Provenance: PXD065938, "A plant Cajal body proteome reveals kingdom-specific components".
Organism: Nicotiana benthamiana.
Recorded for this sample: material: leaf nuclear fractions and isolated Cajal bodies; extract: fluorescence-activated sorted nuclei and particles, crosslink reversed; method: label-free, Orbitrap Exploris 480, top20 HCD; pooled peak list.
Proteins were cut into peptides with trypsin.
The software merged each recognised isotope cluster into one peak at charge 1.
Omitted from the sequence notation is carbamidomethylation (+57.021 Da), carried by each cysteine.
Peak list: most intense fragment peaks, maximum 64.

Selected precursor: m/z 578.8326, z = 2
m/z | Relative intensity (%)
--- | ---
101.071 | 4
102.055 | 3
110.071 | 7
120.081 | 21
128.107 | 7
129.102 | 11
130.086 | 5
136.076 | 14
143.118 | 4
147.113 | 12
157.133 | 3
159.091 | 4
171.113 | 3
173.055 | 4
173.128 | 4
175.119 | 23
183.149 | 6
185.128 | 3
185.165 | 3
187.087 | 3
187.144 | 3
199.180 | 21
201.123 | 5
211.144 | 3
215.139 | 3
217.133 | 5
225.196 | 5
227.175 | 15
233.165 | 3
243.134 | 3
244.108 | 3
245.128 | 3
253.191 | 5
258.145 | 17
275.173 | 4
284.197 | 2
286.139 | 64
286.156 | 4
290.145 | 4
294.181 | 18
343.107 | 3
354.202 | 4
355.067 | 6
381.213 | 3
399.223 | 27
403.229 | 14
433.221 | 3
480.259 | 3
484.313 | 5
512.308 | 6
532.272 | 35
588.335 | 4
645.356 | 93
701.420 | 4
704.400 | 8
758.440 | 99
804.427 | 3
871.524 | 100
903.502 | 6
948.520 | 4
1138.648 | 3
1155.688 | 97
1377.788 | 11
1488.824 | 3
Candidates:
1. DGILLLELDR	high, 99%
PTMs: none
Calculated mass: 1155.6499 Da
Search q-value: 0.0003
Order not shown by the fragments: D1-G2
Annotated peaks:
immonium E: 102.055
internal GI-CO: 143.118
internal GI: 171.113
b2: 173.055
y1: 175.119
internal IL-CO: 199.180
internal LE-CO: 215.139
internal IL: 227.175
internal LE: 243.134
a3: 258.145
internal GIL: 284.197
b3: 286.139
y2: 290.145
b4-H2O: 381.213
b4: 399.223
y3: 403.229
a5: 484.313
b5: 512.308
y4: 532.272
y5: 645.356
y6: 758.440
y7: 871.524